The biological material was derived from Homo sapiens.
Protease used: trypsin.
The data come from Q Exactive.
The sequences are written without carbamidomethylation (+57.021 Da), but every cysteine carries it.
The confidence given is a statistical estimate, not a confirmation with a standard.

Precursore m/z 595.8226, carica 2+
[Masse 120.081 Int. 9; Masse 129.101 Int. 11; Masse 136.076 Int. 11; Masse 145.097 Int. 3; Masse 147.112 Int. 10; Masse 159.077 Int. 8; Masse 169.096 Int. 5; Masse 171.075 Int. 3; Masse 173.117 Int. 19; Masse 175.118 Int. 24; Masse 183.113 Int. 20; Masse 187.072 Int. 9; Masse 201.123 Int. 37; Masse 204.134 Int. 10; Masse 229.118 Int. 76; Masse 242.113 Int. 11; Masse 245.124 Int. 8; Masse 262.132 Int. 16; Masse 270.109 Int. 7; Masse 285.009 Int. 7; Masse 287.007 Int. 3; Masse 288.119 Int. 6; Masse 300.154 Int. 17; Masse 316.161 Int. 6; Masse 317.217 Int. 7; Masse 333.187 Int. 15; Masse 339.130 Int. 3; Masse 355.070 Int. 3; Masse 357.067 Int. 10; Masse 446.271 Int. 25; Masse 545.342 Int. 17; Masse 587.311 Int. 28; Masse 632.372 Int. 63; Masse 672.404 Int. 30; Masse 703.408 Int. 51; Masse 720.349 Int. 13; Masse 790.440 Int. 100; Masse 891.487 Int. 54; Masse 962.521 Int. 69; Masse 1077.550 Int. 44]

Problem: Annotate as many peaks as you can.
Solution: 175.118 is y1; 333.187 is y3; 446.271 is y4; 545.342 is y5; 632.372 is y6; 703.408 is y7; 790.440 is y8; 891.487 is y9; 962.521 is y10; 1077.550 is y11; 229.118 is b2; 300.154 is b3; 245.124 is y2-NH3; 316.161 is y3-NH3; 201.123 is a2; 587.311 is precursor-NH3(2+); 159.077 is int. SA; 187.072 is int. DA; 270.109 is int. DAT-H2O; 288.119 is int. DAT

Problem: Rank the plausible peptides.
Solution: IDATSASVLASR (prob. 99%)